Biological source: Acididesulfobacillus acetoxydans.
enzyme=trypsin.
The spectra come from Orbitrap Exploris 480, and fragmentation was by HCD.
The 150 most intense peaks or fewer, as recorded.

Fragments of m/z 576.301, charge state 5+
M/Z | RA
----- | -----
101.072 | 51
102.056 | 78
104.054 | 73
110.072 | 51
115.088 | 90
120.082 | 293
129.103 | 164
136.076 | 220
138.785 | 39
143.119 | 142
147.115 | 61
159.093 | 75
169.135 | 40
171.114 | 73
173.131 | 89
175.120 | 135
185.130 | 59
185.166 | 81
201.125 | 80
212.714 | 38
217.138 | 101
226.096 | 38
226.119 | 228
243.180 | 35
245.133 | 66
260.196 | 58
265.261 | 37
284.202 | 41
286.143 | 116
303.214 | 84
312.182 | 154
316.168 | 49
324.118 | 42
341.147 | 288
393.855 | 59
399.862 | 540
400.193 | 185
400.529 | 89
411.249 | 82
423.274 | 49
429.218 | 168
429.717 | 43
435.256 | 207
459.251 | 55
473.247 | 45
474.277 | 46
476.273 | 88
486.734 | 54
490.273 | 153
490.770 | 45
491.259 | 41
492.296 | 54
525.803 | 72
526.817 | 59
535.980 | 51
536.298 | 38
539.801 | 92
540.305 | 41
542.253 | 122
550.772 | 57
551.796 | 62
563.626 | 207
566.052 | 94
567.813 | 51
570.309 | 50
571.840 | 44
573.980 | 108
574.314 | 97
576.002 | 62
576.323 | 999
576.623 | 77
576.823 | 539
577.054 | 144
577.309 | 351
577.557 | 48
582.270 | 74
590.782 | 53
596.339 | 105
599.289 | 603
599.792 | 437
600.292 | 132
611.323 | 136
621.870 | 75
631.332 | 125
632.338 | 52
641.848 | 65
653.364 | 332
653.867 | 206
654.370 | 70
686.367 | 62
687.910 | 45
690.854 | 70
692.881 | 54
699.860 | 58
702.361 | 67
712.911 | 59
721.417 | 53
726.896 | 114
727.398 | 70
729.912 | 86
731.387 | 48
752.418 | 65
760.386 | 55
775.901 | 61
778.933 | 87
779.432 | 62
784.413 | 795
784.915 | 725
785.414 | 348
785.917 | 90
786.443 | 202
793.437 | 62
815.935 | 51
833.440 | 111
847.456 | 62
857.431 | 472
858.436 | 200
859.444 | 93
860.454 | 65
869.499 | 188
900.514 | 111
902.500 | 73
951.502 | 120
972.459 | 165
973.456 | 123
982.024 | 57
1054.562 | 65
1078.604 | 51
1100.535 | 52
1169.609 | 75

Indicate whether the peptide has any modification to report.
Negative.

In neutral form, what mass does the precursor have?
2876.469 Da, obtained as 5 × (m/z − 1.00728).

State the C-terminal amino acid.
Residue: arginine (R).

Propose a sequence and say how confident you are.
GLDIDKVTHVINFDIPQDPEGYVHR - near certain, 99%

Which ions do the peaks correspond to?
Imm-Q (101.07), Imm-E (102.06), Imm-H (110.07), Imm-F (120.08), Imm-Y (136.08), a2 (143.12), b2 (171.11), int VT-28 (173.13), y1 (175.12), int VT (201.13), int PQ (226.12), b3 (286.14), y2 (312.18), y5^2+ (316.17), int PQD (341.15), y10^3+ (399.86), y10^3+ isotope (400.19), y10^3+ 2nd isotope (400.53), y3 (411.25), y7^2+ (429.22), y7^2+ isotope (429.72), int VINF (474.28), y8^2+ (486.73), b9^2+ (490.27), b10^2+ (539.80), b10^2+ isotope (540.31), y9-17^2+ (542.25), y9^2+ (550.77), y10-17^2+ (590.78), b11^2+ (596.34), y10^2+ (599.29), y10^2+ isotope (599.79), y10^2+ 2nd isotope (600.29), y5 (631.33), y5 isotope (632.34), b12^2+ (653.36), b12^2+ isotope (653.87), b12^2+ 2nd isotope (654.37), b13^2+ (726.90), b13^2+ isotope (727.40), y6 (760.39), b14-17^2+ (775.90), b14^2+ (784.41), b14^2+ isotope (784.92), b14^2+ 2nd isotope (785.41), b14^2+ 3rd isotope (785.92), y7 (857.43), y7 isotope (858.44), y7 2nd isotope (859.44), y7 3rd isotope (860.45), y8 (972.46), y8 isotope (973.46), b10 (1078.60), y9 (1100.54)

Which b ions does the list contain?
b2, b3, b9, b10, b11, b12, b13 and b14.

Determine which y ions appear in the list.
y1, y2, y3, y5, y6, y7, y8, y9 and y10.

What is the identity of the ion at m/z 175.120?
m/z 175.120 is assigned as y1, that is, the last residue (R), charge 1+.